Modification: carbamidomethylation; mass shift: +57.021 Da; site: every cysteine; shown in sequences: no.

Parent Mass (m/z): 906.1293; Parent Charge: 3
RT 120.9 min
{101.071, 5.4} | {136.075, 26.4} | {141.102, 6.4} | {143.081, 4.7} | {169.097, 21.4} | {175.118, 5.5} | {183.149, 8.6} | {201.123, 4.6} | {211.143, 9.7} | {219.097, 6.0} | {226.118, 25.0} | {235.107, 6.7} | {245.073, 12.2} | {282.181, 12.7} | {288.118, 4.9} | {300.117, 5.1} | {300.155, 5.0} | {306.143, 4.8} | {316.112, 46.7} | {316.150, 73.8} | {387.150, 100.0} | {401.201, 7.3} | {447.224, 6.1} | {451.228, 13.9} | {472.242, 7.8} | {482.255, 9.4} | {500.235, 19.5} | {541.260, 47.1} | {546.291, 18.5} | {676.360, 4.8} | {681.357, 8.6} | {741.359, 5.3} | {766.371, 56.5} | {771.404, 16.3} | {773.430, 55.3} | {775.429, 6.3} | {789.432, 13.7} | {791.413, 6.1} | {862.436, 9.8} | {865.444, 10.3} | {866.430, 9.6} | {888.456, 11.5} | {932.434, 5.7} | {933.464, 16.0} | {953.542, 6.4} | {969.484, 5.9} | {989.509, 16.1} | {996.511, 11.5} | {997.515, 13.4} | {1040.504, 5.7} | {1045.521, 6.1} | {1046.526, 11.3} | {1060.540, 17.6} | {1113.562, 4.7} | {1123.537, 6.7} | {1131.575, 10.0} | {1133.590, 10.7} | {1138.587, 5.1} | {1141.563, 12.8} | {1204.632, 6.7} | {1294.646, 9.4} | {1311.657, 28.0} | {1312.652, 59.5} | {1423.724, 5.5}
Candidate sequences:
1. LSEAPM(ox)GPVAATPLAYAATDPGLSLMR (confidence 90%)
Mods: oxidation on M6 | Calculated monoisotopic mass: 2715.3612 Da | Mass error: +1.8 ppm | Cleavages seen: 11 of 26 | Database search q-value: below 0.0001 | Neutral mass: 2715.366 Da | Stretches of unproven order: L1-S2, E3-A4, P5-A11, P13-A15, P21-M26
Ion assignments: imm. Y at 136.08; y1 at 175.12; b2 at 201.12; int PLA at 282.18; int SEA at 288.12; int AYA at 306.14; b4 at 401.20; y7 at 773.43; y17-H2O²⁺ at 865.44; y8 at 888.46; y9 at 989.51; b11 at 1040.50; y10 at 1060.54; y11-H2O at 1113.56; b12-H2O at 1123.54; y11 at 1131.58; b12 at 1141.56; y12 at 1294.65
Apparently also in the isolation window: DEAAIPTTFVPQPQPAE/2 at m/z 905.94, with y2 at 219.10; b3 at 316.11; y3 at 316.15; b4 at 387.15; b5 at 500.24; y5 at 541.26; y7 at 766.37; b10 at 1045.52; y12 at 1311.66

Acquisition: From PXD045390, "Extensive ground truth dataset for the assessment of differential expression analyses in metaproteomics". The digest was prepared with trypsin. How were the spectra acquired? On Orbitrap Exploris 480, using HCD.